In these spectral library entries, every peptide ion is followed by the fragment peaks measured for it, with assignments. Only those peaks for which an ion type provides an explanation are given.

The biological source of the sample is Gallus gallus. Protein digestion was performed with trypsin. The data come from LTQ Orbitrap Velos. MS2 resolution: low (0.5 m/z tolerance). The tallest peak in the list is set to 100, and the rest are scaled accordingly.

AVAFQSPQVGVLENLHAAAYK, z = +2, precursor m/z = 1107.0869
523.28	12	y5
660.49	15	y6
805.71	22	y15++
849.22	13	y16++
887.54	17	y8
888.66	9	y8 13C
928.58	9	b9
977.68	10	y18-H2O++
986.82	18	y18++
1016.59	22	y9
1017.57	11	y9 13C
1129.62	36	y10
1130.60	28	y10 13C
1228.72	10	y11
1285.75	100	y12
1286.80	61	y12 13C
1384.95	21	y13
1385.84	19	y13 13C
1609.93	94	y15
1610.94	76	y15 13C
1680.00	8	y16-NH3
1697.00	39	y16
1698.03	30	y16 13C
1762.08	12	b17
1833.15	14	b18
1834.14	10	b18 13C
Estimated confidence: secure, 99%

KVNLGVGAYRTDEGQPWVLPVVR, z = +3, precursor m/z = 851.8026
470.38	5	y4
483.45	6	y8++
583.43	8	y5
638.03	10	b12++
682.62	12	y6
683.59	4	y6 13C
739.70	10	b8 or y13-H2O++
795.07	25	b15++
868.64	6	y7
908.42	8	y15++
943.71	6	y16++
965.64	40	y8
966.72	15	y8 13C
972.25	46	y17++
1021.89	18	y18++
1042.47	5	b19++
1050.34	100	y19++
1106.84	19	y20++
1150.79	4	y10
1163.90	60	y21++
1213.41	28	y22++
1279.70	8	y11
1280.71	5	y11 13C
1588.86	4	b15
1589.86	4	b15 13C
Estimated confidence: secure, 99%

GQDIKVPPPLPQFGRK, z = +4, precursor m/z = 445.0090
347.46	5	y9+++
366.96	5	y6++
369.87	18	b7++
379.80	100	y10+++
412.82	2	y11+++
418.47	12	b8++
471.97	52	y8++
493.26	17	y13+++
520.48	59	y9++
531.52	79	y14+++
542.22	2	b5
568.99	40	y10++
641.38	14	b6
642.40	4	b6 13C
Estimated confidence: secure, 99%

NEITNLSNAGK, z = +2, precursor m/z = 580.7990
216.14	7	a2
226.08	9	b2-H2O
244.12	21	b2
357.28	30	b3
389.35	6	y4
458.31	8	b4
476.27	34	y5
477.24	8	y5 13C
589.37	11	y6
590.34	5	y6 13C
685.37	13	b6
703.39	26	y7
704.49	8	y7 13C
804.49	100	y8
805.49	39	y8 13C
917.57	55	y9
918.56	24	y9 13C
Estimated confidence: secure, 99%

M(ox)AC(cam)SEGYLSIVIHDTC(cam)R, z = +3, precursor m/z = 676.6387
344.85	5	y5++
379.20	7	b3
436.23	5	y3
551.04	17	y9++ or y4
595.35	4	b5
604.13	25	y15+++
607.40	15	y10++
688.41	22	y5
689.40	5	y5 13C
717.60	43	y12++
782.11	22	y13++
801.37	19	y6
816.49	9	y14-H2O++
825.64	82	y14++
900.45	18	y7
901.52	5	y7 13C
905.70	100	y15++
941.25	19	y16++
Estimated confidence: secure, 99%

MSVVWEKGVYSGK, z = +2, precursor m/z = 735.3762
300.17	35	b3-H2O
318.22	13	b3
417.24	9	b4
454.24	23	y4
527.54	29	y9++
553.39	10	y5
577.04	54	y10++
592.33	7	y6-H2O
603.26	15	b5
610.35	60	y6
611.46	12	y6 13C
626.34	23	y11++
670.13	42	y12++
738.51	13	y7
849.57	19	y8-H2O
867.55	69	y8
868.53	25	y8 13C
1016.52	13	b9
1053.56	100	y9
1054.56	52	y9 13C
1152.67	25	y10
1153.63	16	y10 13C
1179.67	7	b10
Estimated confidence: secure, 99%